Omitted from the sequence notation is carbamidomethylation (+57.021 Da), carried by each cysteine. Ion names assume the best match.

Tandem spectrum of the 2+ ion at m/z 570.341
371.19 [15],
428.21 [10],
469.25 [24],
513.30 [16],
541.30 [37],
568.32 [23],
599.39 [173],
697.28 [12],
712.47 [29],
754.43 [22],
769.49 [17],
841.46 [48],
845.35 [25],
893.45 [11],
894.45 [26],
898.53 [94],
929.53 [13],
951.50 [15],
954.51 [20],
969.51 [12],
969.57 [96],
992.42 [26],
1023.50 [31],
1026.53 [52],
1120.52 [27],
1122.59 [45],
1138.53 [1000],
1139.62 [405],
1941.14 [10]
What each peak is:
599.39  y4
969.57  y8
898.53  y7
541.30  b6
712.47  y5
769.49  y6
513.30  a6
371.19  b4
428.21  b5
Top hit: AVAEGIPK[+86.0368]LR
Conf.: 85%
Not ruled out: none found
Explained intensity: 21%
Bonds covered: 5 of 9
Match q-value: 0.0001
Protein match: Methylmalonyl-CoA mutase, mitochondrial (Mmut, P16332)
Protein positions: 456-465
Protein's organism: Mus musculus
Neutral mass: 1138.667 Da

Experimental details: Sample: Mus musculus. The sample: material: kidney. Digestion: trypsin. The data come from timsTOF Pro. Peaks come from MaxQuant's processed lists, in which most multiply charged fragments are given as 1+.